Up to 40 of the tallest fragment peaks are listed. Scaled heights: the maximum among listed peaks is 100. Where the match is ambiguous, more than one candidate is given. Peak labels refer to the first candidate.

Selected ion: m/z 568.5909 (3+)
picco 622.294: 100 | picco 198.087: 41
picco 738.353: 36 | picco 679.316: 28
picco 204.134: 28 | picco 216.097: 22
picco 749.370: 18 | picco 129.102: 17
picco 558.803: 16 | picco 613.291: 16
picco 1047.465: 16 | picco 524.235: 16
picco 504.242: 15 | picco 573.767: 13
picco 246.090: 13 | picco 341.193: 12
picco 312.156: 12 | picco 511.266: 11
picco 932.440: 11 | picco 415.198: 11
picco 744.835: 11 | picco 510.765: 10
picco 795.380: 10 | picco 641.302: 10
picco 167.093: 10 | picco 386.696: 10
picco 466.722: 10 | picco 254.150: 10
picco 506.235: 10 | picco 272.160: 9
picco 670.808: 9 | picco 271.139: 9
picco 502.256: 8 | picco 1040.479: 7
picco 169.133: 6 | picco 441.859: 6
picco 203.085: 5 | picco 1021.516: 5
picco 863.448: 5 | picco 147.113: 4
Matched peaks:
  129.102 y1-H2O
  147.113 y1
  167.093 y3++
  198.087 b3-H2O
  203.085 AM internal
  204.134 y2
  216.097 b3
  246.090 MN internal
  312.156 PVD internal
  466.722 y9++
  504.242 y6
  506.235 PVDH(cam) internal
  524.235 y10++
  573.767 y11++
  613.291 y12-H2O++
  622.294 y12++
  641.302 y7
  670.808 y13-NH3++
  679.316 y13++
  738.353 y8
  744.835 y14++
  932.440 y9
  1047.465 y10
Best match: GSAMNPVDH(cam)PHGGGEGK
How sure: leaning
Also possible: none

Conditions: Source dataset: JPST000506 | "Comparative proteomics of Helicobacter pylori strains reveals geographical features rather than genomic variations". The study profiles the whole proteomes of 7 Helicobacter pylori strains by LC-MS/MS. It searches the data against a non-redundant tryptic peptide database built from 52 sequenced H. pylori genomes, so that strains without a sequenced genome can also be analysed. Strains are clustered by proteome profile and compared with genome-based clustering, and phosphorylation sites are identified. The sample: organism: Helicobacter pylori. Proteins were cut into peptides with trypsin.